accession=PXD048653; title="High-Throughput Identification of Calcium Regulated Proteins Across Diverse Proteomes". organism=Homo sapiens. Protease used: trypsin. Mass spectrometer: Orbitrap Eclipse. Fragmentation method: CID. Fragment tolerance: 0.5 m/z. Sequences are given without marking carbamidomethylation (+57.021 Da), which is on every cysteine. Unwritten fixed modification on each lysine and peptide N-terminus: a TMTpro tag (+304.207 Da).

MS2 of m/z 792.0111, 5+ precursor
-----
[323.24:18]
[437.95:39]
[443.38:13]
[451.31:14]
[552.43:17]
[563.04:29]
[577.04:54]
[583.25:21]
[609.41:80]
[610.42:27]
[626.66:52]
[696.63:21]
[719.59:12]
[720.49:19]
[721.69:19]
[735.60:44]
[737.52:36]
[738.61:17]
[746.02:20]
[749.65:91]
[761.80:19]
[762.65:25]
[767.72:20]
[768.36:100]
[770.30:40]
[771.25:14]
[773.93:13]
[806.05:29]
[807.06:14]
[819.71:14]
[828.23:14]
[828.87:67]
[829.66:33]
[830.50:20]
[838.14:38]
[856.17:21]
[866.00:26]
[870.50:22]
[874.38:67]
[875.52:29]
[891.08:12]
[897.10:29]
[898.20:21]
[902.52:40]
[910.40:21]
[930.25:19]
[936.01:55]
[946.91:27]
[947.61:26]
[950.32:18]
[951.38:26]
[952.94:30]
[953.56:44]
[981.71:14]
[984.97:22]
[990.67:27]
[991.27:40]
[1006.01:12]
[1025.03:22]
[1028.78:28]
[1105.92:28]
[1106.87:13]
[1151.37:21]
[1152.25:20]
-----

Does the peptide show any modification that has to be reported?
Yes, list dioxidation on W10.

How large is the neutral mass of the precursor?
Taking the proton mass 1.00728 off the m/z and then multiplying by 5 gives 3955.019 Da.

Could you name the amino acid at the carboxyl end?
K, lysine.

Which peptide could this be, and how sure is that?
1) VDHQTGPIVW(+31.99)GEPGTNGQHAFYQLIHQGTK	probable, 85%

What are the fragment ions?
437.95 y5^2
443.38 b5^2
451.31 y1
552.43 y2
577.04 b8^2
609.41 y3
610.42 y3 13C
626.66 b9^2
696.63 y9^2
720.49 y4-17
735.60 b10^2 or y17^3
737.52 y4
738.61 y4 13C
770.30 y10^2
828.87 b12^2
874.38 y5
875.52 y5 13C
902.52 y21^3
910.40 b22^3
1105.92 b18^2
1151.37 y18^2

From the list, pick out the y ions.
y1, y2, y3, y4, y5, y9, y10, y18 and y21.

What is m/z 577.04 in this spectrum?
The peak at m/z 577.04 comes from b8^2, that is, the first 8 residues (VDHQTGPI), charge 2+.

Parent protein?
Glucose-6-phosphate isomerase (GPI, P06744), residues 371 to 400.